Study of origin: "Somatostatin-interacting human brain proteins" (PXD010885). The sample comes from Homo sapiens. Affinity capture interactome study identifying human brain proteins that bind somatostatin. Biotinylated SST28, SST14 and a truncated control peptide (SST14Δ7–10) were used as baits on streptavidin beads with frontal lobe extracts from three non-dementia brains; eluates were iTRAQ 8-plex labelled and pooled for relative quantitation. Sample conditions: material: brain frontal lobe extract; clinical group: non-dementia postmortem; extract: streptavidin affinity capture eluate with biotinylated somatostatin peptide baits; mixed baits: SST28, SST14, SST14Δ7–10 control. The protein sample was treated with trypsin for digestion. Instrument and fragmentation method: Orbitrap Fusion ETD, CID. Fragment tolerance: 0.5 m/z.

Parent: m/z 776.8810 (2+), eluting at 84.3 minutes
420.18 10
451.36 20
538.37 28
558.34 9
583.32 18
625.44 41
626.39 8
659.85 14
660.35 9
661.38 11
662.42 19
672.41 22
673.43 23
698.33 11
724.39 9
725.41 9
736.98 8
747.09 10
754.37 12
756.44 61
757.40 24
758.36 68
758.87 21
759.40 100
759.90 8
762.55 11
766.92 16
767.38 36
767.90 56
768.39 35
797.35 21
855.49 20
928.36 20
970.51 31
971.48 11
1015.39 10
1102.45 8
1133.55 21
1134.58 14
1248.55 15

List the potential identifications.
AYGGAYDVMSSK[iTRAQ8plex] - 99%

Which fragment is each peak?
| m/z | ion |
|---|---|
| 420.18 | b5 |
| 451.36 | y1 |
| 538.37 | y2 |
| 583.32 | b6 |
| 625.44 | y3 |
| 626.39 | y3 13C |
| 659.85 | y10++ |
| 698.33 | b7 |
| 756.44 | y4 |
| 757.40 | y4 13C |
| 767.90 | precursor-H2O++ |
| 797.35 | b8 |
| 855.49 | y5 |
| 928.36 | b9 |
| 970.51 | y6 |
| 971.48 | y6 13C |
| 1015.39 | b10 |
| 1102.45 | b11 |
| 1133.55 | y7 |
| 1134.58 | y7 13C |

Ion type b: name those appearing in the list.
b5, b6, b7, b8, b9, b10 and b11.